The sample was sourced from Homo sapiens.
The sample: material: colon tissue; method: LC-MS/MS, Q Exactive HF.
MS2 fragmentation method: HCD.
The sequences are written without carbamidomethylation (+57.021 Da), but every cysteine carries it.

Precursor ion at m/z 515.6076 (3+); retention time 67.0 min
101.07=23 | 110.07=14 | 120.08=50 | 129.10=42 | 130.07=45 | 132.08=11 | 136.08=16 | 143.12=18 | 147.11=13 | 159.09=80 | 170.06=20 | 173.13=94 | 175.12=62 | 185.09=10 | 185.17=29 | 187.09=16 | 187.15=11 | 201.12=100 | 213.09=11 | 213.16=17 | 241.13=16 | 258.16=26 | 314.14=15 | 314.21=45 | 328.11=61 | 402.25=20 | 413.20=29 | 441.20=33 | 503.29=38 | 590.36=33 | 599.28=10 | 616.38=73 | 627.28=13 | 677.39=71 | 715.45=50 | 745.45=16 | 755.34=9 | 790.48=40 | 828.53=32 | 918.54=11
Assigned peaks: y1 +R = 175.12 | y5 = 590.36 | y6 +S = 677.39 | y7 +L = 790.48 | y8 +Q = 918.54 | b2 +PD = 213.09 | b3 +D = 328.11 | b4 +I = 441.20 | b5 +W = 627.28 | b6 +Q = 755.34 | a2 = 185.09 | a4 = 413.20 | a5 = 599.28 | imm Q = 101.07 | imm W = 159.09
Possible peptides:
1. PDDIWQLSSSLKR (prob. 99%)
Modified residues: none
Chemical formula: C68H109N19O22
Calculated mass: 1543.7995 Da
Precursor mass error: +1.0 ppm
Intensity explained: 38%
Protein match: Signal peptidase complex subunit 2 (SPCS2, Q15005)
Protein positions: 153-165
Precursor neutral mass: 1543.801 Da
Order not fixed by the main ion series: P1-D2, S9-K12